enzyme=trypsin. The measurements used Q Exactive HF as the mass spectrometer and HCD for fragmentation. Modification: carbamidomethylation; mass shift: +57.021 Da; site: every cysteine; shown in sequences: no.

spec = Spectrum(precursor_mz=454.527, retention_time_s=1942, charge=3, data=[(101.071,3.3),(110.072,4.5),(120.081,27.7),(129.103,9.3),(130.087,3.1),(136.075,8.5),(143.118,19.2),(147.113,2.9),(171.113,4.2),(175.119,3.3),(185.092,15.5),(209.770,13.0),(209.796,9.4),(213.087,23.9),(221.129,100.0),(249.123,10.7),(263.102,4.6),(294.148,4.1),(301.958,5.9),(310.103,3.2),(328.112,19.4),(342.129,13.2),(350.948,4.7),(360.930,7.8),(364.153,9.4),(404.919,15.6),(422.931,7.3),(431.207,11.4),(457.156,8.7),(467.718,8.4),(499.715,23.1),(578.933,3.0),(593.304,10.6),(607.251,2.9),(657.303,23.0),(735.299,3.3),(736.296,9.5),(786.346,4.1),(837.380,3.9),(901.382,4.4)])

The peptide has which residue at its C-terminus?
It is lysine (K).

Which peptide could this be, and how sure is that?
* TFDPDEPEHM(ox)K (prob. 99%)

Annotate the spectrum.
* 147.113 = y1
* 294.148 = y2
* 431.207 = y3
* 657.303 = y5
* 786.346 = y6
* 499.715 = y8^2
* 249.123 = b2
* 364.153 = b3
* 129.103 = y1-18
* 130.087 = y1-17
* 593.304 = y5-64
* 467.718 = y8-64^2
* 221.129 = a2
* 185.092 = DP-28 internal
* 213.087 = DP internal
* 263.102 = FD internal
* 328.112 = DPD internal
* 342.129 = PDE internal
* 457.156 = DPDE internal
* 110.072 = imm(H)
* 120.081 = imm(F)